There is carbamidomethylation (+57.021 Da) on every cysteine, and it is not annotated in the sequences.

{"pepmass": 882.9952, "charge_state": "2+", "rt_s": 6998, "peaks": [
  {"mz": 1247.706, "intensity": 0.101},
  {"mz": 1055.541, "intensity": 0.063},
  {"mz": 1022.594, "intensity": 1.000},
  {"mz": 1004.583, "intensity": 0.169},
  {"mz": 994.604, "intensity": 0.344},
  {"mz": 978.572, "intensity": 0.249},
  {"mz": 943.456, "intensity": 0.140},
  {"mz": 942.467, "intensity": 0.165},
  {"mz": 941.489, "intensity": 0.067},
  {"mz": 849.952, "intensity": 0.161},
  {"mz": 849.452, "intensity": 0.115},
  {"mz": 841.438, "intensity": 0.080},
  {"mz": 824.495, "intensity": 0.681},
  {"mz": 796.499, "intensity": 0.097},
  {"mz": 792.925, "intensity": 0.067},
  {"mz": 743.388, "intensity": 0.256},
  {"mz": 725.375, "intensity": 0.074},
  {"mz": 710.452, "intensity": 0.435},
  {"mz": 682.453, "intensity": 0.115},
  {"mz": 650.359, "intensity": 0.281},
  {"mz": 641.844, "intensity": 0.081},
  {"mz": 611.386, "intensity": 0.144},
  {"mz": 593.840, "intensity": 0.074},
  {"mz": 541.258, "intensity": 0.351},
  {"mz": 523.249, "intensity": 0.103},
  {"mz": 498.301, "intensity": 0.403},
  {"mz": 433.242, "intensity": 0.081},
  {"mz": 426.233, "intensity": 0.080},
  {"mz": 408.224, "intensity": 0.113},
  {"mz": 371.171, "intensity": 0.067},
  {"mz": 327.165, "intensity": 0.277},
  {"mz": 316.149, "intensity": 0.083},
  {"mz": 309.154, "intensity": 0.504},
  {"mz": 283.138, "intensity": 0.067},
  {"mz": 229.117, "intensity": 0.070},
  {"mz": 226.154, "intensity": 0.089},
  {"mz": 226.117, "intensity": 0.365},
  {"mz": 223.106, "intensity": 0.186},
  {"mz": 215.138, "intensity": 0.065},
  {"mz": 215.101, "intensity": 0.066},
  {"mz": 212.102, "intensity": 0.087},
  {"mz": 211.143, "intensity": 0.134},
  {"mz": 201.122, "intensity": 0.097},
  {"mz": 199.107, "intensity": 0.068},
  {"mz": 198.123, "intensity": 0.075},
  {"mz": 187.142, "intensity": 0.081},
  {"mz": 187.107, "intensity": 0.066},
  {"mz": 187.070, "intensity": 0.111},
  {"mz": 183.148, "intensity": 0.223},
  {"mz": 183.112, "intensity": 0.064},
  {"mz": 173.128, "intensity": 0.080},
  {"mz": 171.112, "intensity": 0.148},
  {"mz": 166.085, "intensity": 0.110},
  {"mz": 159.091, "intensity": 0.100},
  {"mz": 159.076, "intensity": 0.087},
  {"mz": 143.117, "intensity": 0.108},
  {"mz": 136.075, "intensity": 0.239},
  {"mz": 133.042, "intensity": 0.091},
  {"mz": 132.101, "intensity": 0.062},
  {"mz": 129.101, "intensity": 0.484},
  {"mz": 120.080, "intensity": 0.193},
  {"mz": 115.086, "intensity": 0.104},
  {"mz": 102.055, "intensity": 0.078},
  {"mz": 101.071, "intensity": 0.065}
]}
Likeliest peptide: RLIDIVNPTPQTVDAL 90%
Modifications: none
Elemental formula: C78H133N21O25
Precursor error: -1.3 ppm
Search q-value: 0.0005
Protein: Small ribosomal subunit protein uS10 (rpsJ, P21471)
Location: 72-87
Organism: Bacillus subtilis
Peptide ends: one end was not made by the enzyme
Residues whose order the peaks leave open: R1-D4, P8-T9, P10-Q11, T12-A15
Fragment matches:
y(1)	132.101
y(7)	743.388
y(9)	941.489
y(10)	1055.541
b(4)	498.301
b(5)	611.386
b(6)	710.452
b(7)	824.495
b(9)	1022.594
b(11)	1247.706
y(7)-H2O	725.375
b(9)-H2O	1004.583
a(6)	682.453
a(7)	796.499
a(9)	994.604
int(TPQ-H2O)	309.154
int(TVD)	316.149
int(TPQ)	327.165
int(PQTV)	426.233
int(PQTVD)	541.258
imm(Q)	101.071

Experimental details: This one is from Bacillus subtilis subsp. subtilis str. 168. Experimental condition: strain: 168 trp+; material: cells (intracellular proteins); extract: Lys-C digest; method: Q Exactive, HCD. Ions fragmented via HCD.